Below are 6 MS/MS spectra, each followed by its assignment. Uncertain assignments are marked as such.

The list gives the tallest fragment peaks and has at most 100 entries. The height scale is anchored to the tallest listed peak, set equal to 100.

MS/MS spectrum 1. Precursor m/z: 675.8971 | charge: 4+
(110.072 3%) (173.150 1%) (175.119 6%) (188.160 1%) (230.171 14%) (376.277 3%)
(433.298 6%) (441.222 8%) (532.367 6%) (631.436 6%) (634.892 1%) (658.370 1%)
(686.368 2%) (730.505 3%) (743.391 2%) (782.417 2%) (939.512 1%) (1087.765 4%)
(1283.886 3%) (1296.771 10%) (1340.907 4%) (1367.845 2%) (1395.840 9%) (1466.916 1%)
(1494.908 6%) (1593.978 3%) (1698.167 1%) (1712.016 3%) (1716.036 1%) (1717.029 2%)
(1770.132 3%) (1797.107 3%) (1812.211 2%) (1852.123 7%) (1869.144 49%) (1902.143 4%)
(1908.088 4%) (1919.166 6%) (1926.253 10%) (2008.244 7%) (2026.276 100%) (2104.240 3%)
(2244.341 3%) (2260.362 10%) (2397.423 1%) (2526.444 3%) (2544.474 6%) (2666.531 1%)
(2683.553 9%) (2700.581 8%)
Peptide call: [+229.1629]-RLEAALVK[+229.1629]RPNPDILDHER, 60% or something else, 40%
Annotated peaks: immonium H 110.072; y1 175.119; cleaved tag 230.171; y3 441.222; y6 782.417; b13-17 1902.143; b13 1919.166; b16 2260.362; b17 2397.423; b18 2526.444; p 2700.581

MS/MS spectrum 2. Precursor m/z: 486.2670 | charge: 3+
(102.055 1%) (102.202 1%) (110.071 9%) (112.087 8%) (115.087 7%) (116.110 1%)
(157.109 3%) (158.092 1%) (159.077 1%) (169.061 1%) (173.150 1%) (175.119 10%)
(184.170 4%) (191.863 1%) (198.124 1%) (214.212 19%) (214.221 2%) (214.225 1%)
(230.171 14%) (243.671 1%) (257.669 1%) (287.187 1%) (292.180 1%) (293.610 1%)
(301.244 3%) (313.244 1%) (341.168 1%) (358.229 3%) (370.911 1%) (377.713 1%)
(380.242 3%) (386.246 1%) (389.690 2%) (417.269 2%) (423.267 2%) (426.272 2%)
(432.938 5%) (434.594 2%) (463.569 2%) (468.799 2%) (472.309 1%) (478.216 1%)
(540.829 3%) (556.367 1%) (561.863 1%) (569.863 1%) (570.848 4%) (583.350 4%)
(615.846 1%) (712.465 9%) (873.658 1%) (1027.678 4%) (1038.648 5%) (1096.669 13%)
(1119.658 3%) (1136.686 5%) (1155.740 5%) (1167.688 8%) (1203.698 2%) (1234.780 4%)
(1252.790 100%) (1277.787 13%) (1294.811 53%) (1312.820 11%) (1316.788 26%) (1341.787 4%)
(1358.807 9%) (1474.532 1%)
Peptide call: [+229.1629]-QRS[+79.9663]PK[+229.1629]M[+15.9949]R, 90%
Precursor error: +0.3 ppm | Share of listed intensity explained: 13% | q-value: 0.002 | Protein's organism: Homo sapiens
Annotated peaks: immonium R-17 112.087; y1-18 157.109; y1-17 158.092; y1 175.119; cleaved tag 230.171; b2^2+ 257.669; b3-98^2+ 292.180; b3^2+ 341.168; b1 358.229; b3-98 583.350; y4-64 712.465

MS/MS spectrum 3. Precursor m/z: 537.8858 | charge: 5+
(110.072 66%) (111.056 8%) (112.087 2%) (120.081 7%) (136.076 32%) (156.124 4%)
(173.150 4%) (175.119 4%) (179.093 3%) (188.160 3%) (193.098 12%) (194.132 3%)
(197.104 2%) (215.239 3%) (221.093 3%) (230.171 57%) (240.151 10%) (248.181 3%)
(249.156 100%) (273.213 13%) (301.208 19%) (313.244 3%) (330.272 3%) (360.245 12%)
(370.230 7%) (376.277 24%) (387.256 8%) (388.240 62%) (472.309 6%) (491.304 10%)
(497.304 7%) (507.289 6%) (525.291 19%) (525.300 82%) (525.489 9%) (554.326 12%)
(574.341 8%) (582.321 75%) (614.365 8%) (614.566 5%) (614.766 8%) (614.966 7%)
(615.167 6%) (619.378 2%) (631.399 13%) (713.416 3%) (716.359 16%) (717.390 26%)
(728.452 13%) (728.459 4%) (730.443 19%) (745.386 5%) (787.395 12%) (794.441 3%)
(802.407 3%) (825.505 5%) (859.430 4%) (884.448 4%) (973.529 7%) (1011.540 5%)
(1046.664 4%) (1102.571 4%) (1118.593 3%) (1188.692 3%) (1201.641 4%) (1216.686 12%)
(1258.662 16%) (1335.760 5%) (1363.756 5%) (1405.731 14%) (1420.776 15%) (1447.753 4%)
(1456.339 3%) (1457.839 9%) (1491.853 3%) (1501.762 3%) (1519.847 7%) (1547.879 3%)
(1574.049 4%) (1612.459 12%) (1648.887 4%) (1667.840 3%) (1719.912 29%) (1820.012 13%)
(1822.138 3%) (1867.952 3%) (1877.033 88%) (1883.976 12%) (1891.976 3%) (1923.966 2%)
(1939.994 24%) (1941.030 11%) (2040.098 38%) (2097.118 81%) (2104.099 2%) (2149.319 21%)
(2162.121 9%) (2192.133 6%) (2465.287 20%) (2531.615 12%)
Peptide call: [+229.1629]-ASHGYGGK[+229.1629]FGVEQDRM[+15.9949]DK[+229.1629], 99%
Precursor error: -0.9 ppm | Share of listed intensity explained: 64% | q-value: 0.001 | Protein's organism: Homo sapiens
Annotated peaks: immonium H 110.072; immonium R-17 112.087; immonium F 120.081; immonium Y 136.076; cleaved tag 230.171; a1 273.213; b1 301.208; a2 360.245; b2-18 370.230; y1 376.277; b2 388.240; internal GGK[+229.1629] 472.309; y2 491.304; a3 497.304; b11^3+ 507.289; b3 525.300; a4 554.326; y3-64 574.341; b4 582.321; internal GGK[+229.1629]F 619.378; a5 717.390; y4-64 730.443; b5 745.386; y4 794.441; b6 802.407; b7 859.430; y6-64 973.529; y7-64 1102.571; a8 1188.692; y8-64 1201.641; b8 1216.686; y9-64 1258.662; a9 1335.760; b9 1363.756; y10-64 1405.731; b10 1420.776; a11 1491.853; b11 1519.847; b12 1648.887; y12-64 1820.012; y13-64 1877.033; b14 1891.976; y13 1941.030; y14-64 2040.098; y15-64 2097.118; y14 2104.099

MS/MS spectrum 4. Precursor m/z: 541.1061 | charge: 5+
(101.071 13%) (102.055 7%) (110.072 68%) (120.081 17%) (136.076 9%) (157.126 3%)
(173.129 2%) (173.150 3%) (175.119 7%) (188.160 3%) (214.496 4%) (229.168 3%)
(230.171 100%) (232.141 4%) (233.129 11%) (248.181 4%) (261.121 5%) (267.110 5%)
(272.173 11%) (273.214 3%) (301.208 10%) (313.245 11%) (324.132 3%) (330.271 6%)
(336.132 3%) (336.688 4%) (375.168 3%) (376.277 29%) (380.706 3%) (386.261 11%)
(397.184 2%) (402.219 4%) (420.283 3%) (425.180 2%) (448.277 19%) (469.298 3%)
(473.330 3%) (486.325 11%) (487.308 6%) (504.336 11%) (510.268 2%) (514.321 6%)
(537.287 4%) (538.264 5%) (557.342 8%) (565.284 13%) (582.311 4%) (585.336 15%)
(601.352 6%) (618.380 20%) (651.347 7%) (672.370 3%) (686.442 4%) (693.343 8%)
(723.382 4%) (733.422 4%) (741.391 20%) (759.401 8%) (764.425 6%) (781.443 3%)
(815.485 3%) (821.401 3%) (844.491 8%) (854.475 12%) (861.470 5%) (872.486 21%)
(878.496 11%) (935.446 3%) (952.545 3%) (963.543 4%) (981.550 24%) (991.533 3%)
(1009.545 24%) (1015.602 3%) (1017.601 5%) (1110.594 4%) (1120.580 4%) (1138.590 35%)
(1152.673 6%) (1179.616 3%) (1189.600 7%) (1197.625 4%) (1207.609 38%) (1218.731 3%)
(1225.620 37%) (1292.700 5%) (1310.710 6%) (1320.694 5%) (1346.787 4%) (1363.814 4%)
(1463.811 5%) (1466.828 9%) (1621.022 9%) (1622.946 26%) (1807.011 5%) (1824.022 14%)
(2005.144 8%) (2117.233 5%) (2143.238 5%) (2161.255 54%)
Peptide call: [+229.1629]-AFHSSLHESIQK[+229.1629]PYNQK[+229.1629], 99%
Precursor error: -0.6 ppm | Share of listed intensity explained: 66% | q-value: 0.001 | Protein's organism: Homo sapiens
Annotated peaks: immonium Q 101.071; immonium E 102.055; immonium H 110.072; immonium F 120.081; immonium Y 136.076; cleaved tag 230.171; internal HE 267.110; a1 273.214; b1 301.208; b4^2+ 336.688; internal PYN 375.168; y1 376.277; a2 420.283; b2 448.277; y2-18 486.325; y2-17 487.308; y2 504.336; a3 557.342; b3 585.336; y3-17 601.352; y3 618.380; b4 672.370; internal SIQK[+229.1629] 686.442; b5-18 741.391; b5 759.401; y4 781.443; a6 844.491; b6-18 854.475; y5-17 861.470; b6 872.486; y5 878.496; y12-17^2+ 963.543; a7 981.550; b7-18 991.533; b7 1009.545; a8 1110.594; b8-18 1120.580; b8 1138.590; a9 1197.625; b9-18 1207.609; y6-17 1218.731; b9 1225.620; b10-18 1320.694; y7-17 1346.787; y7 1363.814; b12-17 1807.011; b12 1824.022

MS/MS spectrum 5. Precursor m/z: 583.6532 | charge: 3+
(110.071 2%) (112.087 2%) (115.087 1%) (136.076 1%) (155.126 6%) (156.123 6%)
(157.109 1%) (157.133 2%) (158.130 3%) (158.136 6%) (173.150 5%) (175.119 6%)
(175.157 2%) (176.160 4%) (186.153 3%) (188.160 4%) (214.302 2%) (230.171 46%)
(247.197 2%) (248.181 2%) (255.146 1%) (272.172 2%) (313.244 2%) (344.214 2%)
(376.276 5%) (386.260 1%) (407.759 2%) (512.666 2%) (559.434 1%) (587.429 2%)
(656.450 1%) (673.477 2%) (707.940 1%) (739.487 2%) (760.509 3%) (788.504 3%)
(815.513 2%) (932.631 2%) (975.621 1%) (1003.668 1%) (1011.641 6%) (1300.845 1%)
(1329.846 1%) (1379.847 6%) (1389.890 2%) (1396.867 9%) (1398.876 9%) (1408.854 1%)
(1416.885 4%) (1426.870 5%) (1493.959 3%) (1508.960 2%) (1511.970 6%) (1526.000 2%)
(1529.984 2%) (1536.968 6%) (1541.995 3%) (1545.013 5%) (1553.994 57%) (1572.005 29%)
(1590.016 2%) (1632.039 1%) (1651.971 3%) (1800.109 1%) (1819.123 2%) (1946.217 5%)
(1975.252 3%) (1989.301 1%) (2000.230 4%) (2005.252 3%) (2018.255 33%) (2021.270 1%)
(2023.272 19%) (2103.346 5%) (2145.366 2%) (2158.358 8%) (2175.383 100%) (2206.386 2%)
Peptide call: [+229.1629]-K[+229.1629]S[+79.9663]T[+79.9663]GGK[+229.1629]APR, 90%
Precursor error: +1.3 ppm | Share of listed intensity explained: 13% | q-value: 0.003
Annotated peaks: immonium R-17 112.087; y1-18 157.109; y1 175.119; cleaved tag 230.171; y2-17 255.146; y2 272.172; y6^2+ 407.759; a1 559.434; b1 587.429; b2-98 656.450

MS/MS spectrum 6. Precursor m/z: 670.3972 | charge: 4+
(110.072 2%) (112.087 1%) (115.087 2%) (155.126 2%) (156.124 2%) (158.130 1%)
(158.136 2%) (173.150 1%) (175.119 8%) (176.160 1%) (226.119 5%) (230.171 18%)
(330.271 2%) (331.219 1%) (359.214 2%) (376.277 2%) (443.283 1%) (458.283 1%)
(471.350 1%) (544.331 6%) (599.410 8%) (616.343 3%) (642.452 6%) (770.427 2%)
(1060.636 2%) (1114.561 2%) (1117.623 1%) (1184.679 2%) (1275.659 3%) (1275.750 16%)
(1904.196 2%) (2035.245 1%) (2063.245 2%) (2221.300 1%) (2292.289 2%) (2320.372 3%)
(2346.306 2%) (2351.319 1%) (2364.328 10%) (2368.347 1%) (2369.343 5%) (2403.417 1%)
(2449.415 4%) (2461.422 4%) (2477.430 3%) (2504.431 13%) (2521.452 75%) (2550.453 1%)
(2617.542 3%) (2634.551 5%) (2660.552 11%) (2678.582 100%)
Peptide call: [+229.1629]-EVMGEK[+229.1629]K[+229.1629]ESK[+229.1629]PAATTR, 90%
Precursor error: -0.4 ppm | Share of listed intensity explained: 41% | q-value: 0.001 | Protein's organism: Homo sapiens
Annotated peaks: immonium R-17 112.087; y1 175.119; cleaved tag 230.171; a1 331.219; b1 359.214; b2 458.283; y6 616.343; y8 1060.636; y11 1904.196; a10 2035.245; b10 2063.245; y14 2221.300; y15 2320.372; b14 2403.417; p 2678.582

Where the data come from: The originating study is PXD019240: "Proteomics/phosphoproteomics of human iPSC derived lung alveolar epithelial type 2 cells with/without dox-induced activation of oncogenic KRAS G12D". Taxon: Homo sapiens. Cleaved with trypsin. Note that the instrument was Q Exactive HF-X. The software merged each recognised isotope cluster into one peak at charge 1.